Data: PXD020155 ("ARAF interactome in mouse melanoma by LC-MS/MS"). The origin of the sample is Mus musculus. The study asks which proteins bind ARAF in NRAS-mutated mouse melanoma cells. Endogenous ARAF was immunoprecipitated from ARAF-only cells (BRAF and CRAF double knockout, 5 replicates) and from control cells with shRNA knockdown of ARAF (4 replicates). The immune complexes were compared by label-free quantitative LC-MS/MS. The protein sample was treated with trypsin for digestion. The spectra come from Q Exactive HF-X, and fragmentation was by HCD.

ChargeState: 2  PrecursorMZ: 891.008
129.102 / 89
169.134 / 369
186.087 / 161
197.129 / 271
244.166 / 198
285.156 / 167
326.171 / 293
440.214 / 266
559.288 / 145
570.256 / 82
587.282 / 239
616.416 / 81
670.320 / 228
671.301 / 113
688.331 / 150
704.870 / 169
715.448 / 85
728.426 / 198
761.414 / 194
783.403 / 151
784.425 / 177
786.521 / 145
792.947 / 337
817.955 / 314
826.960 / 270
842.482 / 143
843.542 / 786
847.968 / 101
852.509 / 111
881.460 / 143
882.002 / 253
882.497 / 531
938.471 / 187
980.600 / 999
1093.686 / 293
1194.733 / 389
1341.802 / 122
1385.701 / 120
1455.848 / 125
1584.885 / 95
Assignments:
616.416: y5
786.521: y7
843.542: y8
980.600: y9
1093.686: y10
1194.733: y11
1341.802: y12
1455.848: y13
728.426: y13²⁺
1584.885: y14
792.947: y14²⁺
842.482: y15²⁺
197.129: b2
326.171: b3
440.214: b4
587.282: b5
688.331: b6
938.471: b8
704.870: b13²⁺
761.414: b14²⁺
817.955: b15²⁺
129.102: y1-H2O
570.256: b5-NH3
670.320: b6-H2O
671.301: b6-NH3
783.403: b7-H2O
169.134: a2
559.288: a5
882.002: parent-H2O²⁺
882.497: parent-NH3²⁺
Peptide: PVENFTIHGGLSRILK (very strong)
Chemical formula: C81H133N23O22; Calculated mass: 1779.9996 Da; Intensity explained: 84%; Bond coverage: 13 of 15; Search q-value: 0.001; From protein: 2-oxoglutarate dehydrogenase complex component E1 (Ogdh, Q60597); Order not shown by the fragments: G10-L11, S12-R13